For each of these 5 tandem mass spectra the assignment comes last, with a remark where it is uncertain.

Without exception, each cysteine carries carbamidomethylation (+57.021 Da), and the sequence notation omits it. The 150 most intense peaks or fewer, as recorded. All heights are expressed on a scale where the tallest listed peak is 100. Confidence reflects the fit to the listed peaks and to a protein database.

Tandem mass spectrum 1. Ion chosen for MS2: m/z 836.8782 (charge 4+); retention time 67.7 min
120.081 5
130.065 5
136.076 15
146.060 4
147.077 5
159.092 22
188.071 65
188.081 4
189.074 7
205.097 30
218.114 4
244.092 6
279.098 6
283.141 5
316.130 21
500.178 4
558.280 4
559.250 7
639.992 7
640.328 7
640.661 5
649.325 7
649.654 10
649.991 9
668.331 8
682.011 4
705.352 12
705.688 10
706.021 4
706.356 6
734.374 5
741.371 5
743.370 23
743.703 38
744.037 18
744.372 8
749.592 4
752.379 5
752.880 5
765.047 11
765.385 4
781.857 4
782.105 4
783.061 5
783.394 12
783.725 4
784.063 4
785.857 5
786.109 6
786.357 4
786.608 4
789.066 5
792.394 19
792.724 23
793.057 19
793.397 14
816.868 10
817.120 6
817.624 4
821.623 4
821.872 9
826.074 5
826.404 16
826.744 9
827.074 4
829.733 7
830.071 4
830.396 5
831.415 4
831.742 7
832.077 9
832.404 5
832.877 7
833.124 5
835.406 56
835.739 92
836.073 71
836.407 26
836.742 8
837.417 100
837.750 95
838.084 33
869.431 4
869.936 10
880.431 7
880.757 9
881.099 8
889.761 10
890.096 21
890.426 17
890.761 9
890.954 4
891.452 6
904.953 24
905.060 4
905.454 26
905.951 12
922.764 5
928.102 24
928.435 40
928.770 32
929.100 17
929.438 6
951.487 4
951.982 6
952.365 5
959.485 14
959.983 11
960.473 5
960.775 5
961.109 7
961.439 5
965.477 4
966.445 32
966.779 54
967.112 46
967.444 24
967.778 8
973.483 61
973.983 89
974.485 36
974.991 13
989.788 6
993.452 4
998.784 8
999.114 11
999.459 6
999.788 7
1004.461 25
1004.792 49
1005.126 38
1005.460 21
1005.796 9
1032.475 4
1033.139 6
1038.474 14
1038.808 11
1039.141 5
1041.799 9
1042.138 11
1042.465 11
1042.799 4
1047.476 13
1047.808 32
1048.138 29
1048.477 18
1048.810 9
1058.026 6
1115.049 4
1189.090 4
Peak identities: 120.081 Imm-F | 136.076 Imm-Y | 159.092 Imm-W | 205.097 y1 | 283.141 internal-PAN | 316.130 y2-18 | 559.250 internal-PANFE | 649.325 b20^3 | 649.654 b20^3 M+1 | 649.991 b20^3 M+2 | 668.331 b14^2 | 705.352 b22^3 | 705.688 b22^3 M+1 | 706.021 b22^3 M+2 | 706.356 b22^3 M+3 | 743.370 b23^3 | 743.703 b23^3 M+1 | 744.037 b23^3 M+2 | 744.372 b23^3 M+3 | 752.379 b16^2 | 752.880 b16^2 M+1 | 792.394 b24^3 | 792.724 b24^3 M+1 | 793.057 b24^3 M+2 | 793.397 b24^3 M+3 | 869.431 b18^2 | 889.761 b26^3 | 890.096 b26^3 M+1 | 890.426 b26^3 M+2 | 890.761 b26^3 M+3 | 904.953 b19^2 | 905.454 b19^2 M+1 | 905.951 b19^2 M+2 | 928.102 b27^3 | 928.435 b27^3 M+1 | 928.770 b27^3 M+2 | 929.100 b27^3 M+3 | 966.445 b28^3 | 966.779 b28^3 M+1 | 967.112 b28^3 M+2 | 967.444 b28^3 M+3 | 973.483 b20^2 | 973.983 b20^2 M+1 | 974.485 b20^2 M+2 | 974.991 b20^2 M+3 | 1004.461 b29^3 | 1004.792 b29^3 M+1 | 1005.126 b29^3 M+2 | 1005.460 b29^3 M+3 | 1047.476 b30^3 | 1047.808 b30^3 M+1 | 1048.138 b30^3 M+2 | 1048.477 b30^3 M+3
Peptide call: (+42.01)-AAPMREGAPAGGARPAPHAHPANFEYDDNEW (prob. 0.90)
Elemental formula: C146H206N44O46S
Precursor mass error: -0.5 ppm
Explained intensity: 51%
Protein's organism: Trichoplusia ni

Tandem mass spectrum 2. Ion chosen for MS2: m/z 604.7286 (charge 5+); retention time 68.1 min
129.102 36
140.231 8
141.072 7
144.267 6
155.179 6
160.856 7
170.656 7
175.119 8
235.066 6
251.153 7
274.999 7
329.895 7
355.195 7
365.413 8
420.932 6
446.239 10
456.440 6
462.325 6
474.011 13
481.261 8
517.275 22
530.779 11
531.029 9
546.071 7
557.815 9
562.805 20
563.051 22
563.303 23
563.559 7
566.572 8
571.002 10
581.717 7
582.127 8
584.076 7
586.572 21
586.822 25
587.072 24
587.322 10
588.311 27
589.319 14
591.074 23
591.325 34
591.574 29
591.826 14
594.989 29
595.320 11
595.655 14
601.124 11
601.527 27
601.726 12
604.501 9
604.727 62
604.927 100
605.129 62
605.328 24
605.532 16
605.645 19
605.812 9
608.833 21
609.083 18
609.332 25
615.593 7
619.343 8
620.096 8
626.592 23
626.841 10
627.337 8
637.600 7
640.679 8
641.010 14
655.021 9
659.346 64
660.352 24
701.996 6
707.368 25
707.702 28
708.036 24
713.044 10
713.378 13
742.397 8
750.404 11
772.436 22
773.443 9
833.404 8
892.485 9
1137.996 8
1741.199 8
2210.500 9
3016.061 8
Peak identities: 175.119 y1 | 446.239 y4 | 517.275 y5 | 588.311 y6 | 589.319 y6 M+1 | 594.989 b16^3 | 595.320 b16^3 M+1 | 595.655 b16^3 M+2 | 601.124 prec-18^5 | 604.727 prec^5 | 604.927 prec^5 M+1 | 605.129 prec^5 M+2 | 605.328 prec^5 M+3 | 619.343 y12^2 | 640.679 b17^3 | 641.010 b17^3 M+1 | 659.346 y7 | 660.352 y7 M+1 | 707.368 b19^3 | 707.702 b19^3 M+1 | 708.036 b19^3 M+2 | 772.436 y8 | 773.443 y8 M+1
Peptide call: DARARELHAVRAALHDHAEKLAAAAAER (prob. 0.90)
Elemental formula: C127H211N47O39
Precursor mass error: +3.1 ppm
Explained intensity: 43%
Protein's organism: Trichoplusia ni

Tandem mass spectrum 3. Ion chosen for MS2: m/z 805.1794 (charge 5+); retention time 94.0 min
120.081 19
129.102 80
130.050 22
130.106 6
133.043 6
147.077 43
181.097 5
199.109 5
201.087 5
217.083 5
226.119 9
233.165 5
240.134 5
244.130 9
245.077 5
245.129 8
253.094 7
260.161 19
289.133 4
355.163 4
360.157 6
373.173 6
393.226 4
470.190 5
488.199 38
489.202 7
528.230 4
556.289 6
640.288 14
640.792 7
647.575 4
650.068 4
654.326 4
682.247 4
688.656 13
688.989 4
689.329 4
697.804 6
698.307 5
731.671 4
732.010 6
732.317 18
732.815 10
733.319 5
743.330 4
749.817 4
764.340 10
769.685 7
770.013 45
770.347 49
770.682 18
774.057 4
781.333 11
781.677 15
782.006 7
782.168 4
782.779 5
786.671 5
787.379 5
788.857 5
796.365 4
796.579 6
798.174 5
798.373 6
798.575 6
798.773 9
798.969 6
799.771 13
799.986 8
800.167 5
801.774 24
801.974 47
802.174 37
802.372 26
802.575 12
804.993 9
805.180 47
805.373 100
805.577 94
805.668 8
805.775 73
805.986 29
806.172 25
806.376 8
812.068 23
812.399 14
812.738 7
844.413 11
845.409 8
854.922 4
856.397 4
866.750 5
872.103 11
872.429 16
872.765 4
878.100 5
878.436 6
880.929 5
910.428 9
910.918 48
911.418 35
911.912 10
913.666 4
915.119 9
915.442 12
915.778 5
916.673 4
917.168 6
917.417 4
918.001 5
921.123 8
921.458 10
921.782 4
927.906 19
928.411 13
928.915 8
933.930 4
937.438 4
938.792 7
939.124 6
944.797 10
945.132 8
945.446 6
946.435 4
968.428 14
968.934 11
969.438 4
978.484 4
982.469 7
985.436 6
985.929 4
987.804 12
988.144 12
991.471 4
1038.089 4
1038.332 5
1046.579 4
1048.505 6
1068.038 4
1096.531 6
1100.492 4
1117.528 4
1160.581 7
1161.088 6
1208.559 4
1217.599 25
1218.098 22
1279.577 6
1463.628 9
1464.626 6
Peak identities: nothing assigned
Peptide call: unassigned

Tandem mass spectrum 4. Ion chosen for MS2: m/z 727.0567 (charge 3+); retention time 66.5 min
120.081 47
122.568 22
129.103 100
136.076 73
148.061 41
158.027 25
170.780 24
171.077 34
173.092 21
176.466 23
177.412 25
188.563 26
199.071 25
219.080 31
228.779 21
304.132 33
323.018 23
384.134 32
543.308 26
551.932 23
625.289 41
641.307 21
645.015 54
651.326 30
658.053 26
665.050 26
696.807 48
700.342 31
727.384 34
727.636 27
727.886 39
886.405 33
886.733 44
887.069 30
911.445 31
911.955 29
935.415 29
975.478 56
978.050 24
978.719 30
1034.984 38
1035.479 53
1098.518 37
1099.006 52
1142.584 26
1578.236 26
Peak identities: nothing assigned
Peptide call: no peptide assigned

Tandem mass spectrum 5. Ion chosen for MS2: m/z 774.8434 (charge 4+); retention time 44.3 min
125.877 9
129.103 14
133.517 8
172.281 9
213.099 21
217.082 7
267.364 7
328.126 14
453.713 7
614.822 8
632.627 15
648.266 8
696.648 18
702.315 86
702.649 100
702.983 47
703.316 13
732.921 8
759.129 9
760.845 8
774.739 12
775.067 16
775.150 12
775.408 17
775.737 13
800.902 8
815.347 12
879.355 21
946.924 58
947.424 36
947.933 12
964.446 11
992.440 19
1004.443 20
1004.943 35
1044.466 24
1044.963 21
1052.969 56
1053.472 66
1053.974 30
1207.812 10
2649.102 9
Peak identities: nothing assigned
Peptide call: unidentified

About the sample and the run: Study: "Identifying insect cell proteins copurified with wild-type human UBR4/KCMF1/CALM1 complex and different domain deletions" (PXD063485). The sample analysed here came from Trichoplusia ni. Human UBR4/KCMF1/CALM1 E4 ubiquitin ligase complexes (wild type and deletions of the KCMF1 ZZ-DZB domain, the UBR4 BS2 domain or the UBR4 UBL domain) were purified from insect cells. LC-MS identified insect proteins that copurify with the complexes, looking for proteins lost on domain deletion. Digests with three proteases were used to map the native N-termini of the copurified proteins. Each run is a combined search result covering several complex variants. Sample details: strain: High Five cells; material: purified recombinant human UBR4/KCMF1/CALM1 complex with copurified insect proteins; extract: HisTrap affinity and size-exclusion purification. The digesting enzyme was Asp-N. Fragmentation by HCD; spectra measured on Orbitrap Exploris 480.